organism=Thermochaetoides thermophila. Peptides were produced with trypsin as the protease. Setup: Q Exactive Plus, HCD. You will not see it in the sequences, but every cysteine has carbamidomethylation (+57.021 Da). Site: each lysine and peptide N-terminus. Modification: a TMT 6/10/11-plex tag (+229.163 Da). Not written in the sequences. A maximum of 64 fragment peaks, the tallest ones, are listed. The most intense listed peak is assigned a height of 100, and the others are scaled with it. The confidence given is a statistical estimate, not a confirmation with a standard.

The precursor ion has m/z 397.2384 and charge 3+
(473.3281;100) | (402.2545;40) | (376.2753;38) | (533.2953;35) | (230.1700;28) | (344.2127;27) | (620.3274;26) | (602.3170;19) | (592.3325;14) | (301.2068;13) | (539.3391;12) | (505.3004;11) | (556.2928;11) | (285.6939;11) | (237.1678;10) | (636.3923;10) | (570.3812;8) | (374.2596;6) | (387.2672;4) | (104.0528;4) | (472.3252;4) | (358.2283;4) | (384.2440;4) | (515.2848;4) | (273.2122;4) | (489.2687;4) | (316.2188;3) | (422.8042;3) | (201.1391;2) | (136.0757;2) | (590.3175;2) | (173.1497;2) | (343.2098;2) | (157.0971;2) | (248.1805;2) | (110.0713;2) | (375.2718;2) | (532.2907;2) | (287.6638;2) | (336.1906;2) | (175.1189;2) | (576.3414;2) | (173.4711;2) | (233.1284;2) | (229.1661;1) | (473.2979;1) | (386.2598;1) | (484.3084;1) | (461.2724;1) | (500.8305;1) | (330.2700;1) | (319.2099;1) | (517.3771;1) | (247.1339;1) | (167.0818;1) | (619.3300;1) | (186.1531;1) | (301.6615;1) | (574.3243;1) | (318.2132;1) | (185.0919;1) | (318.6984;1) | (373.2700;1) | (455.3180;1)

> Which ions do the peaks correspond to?
y2 473.3281
b2 402.2545
y1 376.2753
b3 533.2953
whole tag 230.1700
b4 620.3274
b4-H2O 602.3170
a4 592.3325
b1 301.2068
a3 505.3004
y3(2+) 285.6939
y2(2+) 237.1678
y3 570.3812
a2 374.2596
imm. M 104.0528
b2-H2O 384.2440
b3-H2O 515.2848
a1 273.2122
internal SP-CO 157.0971
internal SP-H2O 167.0818
internal SP 185.0919
y2-H2O 455.3180

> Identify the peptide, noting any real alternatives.
ATMSPPK [near certain]

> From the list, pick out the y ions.
y1, y2 and y3.

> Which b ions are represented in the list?
b1, b2, b3 and b4.

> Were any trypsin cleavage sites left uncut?
Missed cleavages: none.

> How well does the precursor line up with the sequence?
Computed m/z 397.2387, giving -0.7 ppm error.